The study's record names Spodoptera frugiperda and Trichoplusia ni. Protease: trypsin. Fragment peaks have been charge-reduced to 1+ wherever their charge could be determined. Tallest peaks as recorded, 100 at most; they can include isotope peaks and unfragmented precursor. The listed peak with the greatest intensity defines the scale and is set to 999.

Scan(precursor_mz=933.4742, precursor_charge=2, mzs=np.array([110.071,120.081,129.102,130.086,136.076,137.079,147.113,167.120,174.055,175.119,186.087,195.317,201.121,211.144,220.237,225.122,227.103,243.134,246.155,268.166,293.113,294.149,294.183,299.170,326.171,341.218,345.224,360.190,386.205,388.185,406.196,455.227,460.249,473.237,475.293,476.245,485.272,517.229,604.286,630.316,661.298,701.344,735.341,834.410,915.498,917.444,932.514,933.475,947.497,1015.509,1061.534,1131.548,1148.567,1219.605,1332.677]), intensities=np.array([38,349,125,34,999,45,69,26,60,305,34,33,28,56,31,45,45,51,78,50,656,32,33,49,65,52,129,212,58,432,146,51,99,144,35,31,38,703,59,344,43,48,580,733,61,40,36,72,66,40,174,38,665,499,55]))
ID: QLYELASNIVGW[Dioxidation]DVAR 90%
PTMs: dioxidation on W12 | Elemental formula: C83H128N22O27 | Calculated monoisotopic mass: 1864.9319 Da | Bond coverage: 11 of 15 | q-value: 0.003 | Order not fixed by the main ion series: Q1-E4, G11-W12
What each peak is:
136.076	Imm-Y
834.410	y7
517.229	b4-NH3
1148.567	y10
293.113	int YE
735.341	y6
1219.605	y11
388.185	b3-NH3
630.316	b5-NH3
175.119	y1
1061.534	y9
406.196	int LYE
345.224	y3
460.249	y4
246.155	y2
933.475	p(2+)
947.497	y8
386.205	int LASN
1332.677	y12
243.134	int EL
701.344	b6-NH3
137.079	Imm-Y M+1
225.122	b2-NH3
661.298	y5-NH3
1015.509	b9-NH3
1131.548	y10-NH3